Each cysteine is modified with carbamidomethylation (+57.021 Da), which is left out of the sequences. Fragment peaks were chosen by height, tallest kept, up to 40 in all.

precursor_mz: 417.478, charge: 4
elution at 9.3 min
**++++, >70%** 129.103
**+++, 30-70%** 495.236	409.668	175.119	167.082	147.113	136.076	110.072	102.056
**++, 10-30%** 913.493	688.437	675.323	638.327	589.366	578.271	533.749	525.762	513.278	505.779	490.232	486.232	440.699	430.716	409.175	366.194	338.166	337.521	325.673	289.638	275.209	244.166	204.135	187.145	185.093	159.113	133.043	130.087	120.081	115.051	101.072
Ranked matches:
* NSTPQTHNVVNTVKK: 90%
Modified residues: none | Formula: C70H119N23O24 | Share of listed intensity explained: 35% | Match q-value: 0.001 | Observed mass: 1665.883 Da | Stretches of unproven order: N1-N8, T12-V13
Annotation: 101.072: Imm-Q, 110.072: Imm-H, 129.103: y1-H2O, 130.087: y1-NH3, 147.113: y1, 159.113: y4+++, 275.209: y2, 440.699: b8++, 490.232: b9++, 578.271: int(PQTHN), 589.366: y5, 688.437: y6

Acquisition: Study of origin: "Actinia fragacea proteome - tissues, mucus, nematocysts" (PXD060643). Sampled organism(s): Actinia fragacea. The sample: extract: SDT buffer protein extract, trypsin digest. The sample was digested using trypsin. The peptide ions were fragmented by HCD; the mass spectrometer was Q Exactive HF.